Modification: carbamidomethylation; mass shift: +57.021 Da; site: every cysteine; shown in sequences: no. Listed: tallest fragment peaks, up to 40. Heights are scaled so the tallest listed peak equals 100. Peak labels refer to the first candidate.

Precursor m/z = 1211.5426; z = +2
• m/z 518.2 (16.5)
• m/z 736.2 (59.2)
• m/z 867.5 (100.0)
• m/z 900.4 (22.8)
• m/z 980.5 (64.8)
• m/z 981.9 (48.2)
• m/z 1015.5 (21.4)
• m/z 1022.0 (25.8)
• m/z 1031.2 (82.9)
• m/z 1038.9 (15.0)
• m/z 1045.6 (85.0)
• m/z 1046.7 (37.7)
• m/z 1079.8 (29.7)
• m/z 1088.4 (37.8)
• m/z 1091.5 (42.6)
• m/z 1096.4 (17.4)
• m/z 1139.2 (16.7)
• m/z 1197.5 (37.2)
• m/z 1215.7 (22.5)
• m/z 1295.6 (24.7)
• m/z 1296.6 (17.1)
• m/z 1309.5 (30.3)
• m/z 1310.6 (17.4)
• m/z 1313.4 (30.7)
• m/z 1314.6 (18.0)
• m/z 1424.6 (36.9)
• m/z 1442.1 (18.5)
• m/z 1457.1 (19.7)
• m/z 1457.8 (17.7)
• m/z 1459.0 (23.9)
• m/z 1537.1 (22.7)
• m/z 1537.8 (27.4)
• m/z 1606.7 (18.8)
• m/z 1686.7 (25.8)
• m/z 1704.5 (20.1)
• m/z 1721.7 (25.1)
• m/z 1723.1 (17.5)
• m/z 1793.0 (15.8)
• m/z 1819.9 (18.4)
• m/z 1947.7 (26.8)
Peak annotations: [(867.5, "y7"), (1031.2, "y18++"), (980.5, "y8"), (736.2, "y6"), (981.9, "y18-H3PO4++"), (1091.5, "y9-H2O"), (1088.4, "y19++"), (1424.6, "y12"), (1313.4, "b12"), (1309.5, "y11"), (1537.8, "y13"), (1947.7, "y17"), (1022.0, "y18-H2O++"), (1686.7, "b15"), (1721.7, "y15-H3PO4"), (1295.6, "b12-H2O"), (900.4, "b9-H3PO4"), (1215.7, "b12-H3PO4"), (1015.5, "b10-H3PO4"), (1704.5, "y14"), (1606.7, "y14-H3PO4"), (1819.9, "y15"), (1314.6, "b12 isotope"), (1457.8, "b14-H3PO4"), (1310.6, "y11 isotope"), (1296.6, "b12-H2O isotope"), (518.2, "y4"), (1793.0, "y16-H3PO4")]
Match: FVDLGADS[+79.9663]LDTVEIMM[+15.9949]ALEEK
Assignment confidence: 0.80
Not ruled out: FVDLGADSLDT[+79.9663]VEIMM[+15.9949]ALEEK (0.15)
Too few site-determining ions to place the modification firmly.
Neutral mass: 2421.071 Da

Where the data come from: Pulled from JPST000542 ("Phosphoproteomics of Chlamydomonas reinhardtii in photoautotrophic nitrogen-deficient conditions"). The sample: organism: Chlamydomonas reinhardtii; material: cells; genotype: tar1-1 mutant; medium: photoautotrophic, nitrogen-deficient, air with 5% CO2. Digestion was done with trypsin. Mass spectrometer: LTQ Orbitrap. Fragment masses are of low resolution, good to about 0.5 m/z.